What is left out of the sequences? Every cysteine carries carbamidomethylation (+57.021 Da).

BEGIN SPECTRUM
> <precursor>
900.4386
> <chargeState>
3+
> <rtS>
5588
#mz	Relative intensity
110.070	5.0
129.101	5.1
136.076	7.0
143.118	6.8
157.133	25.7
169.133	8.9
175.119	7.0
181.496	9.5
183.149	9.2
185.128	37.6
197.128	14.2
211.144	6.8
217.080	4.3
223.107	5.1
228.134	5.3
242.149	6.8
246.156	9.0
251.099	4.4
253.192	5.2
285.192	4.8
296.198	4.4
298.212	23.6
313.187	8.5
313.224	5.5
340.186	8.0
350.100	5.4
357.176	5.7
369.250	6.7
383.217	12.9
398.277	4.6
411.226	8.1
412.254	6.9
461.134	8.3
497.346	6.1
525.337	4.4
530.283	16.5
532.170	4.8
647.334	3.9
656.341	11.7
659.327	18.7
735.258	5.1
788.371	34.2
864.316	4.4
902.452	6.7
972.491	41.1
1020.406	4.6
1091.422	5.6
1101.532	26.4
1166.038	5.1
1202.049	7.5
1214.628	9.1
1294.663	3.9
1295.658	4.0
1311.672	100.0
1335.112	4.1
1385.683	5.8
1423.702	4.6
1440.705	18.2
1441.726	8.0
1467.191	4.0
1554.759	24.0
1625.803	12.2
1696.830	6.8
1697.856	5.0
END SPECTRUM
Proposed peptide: ALLAGVESDM(ox)AANEPLEAIEEFHAR
Match confidence: near certain
Other contenders: none
Modified residues: oxidation on M10
Calculated monoisotopic mass: 2698.2908 Da
Precursor error: +1.2 ppm
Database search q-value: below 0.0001
Protein match: DEAD/DEAH box helicase domain-containing protein (TGME49_294350, A0A125YTI6)
Neutral mass: 2698.294 Da
Labelled peaks: 1311.672 [y11]; 972.491 [y8]; 185.128 [b2]; 788.371 [y6]; 1101.532 [y9]; 157.133 [a2]; 1554.759 [y13]; 298.212 [b3]; 659.327 [y5]; 1440.705 [y12]; 530.283 [y4]; 383.217 [y3]; 1625.803 [y14]; 656.341 [y11 2+]; 183.149 [PL-CO internal]; 1214.628 [y10]; 246.156 [y2]; 411.226 [PLEA internal]; 340.186 [EPL internal]; 175.119 [y1]; 1696.830 [y15]; 242.149 [LAG internal]; 211.144 [PL internal]; 369.250 [b4]; 497.346 [a6]; 357.176 [AGVE internal]; 350.100 [SDM(ox) internal]; 228.134 [AGV internal]; 1166.038 [y21 2+]; 110.070 [Imm-H]; 1423.702 [y12-NH3]; 525.337 [b6]; 217.080 [ES internal]; 647.334 [y11-H2O 2+]

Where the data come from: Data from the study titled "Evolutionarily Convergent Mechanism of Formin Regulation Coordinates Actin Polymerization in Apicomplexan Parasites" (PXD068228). Sampled organism(s): Toxoplasma gondii ME49. Sample details: strain: ME49; extract: in-gel tryptic digest. Digestion was done with trypsin. What were the spectra measured on? Orbitrap Eclipse.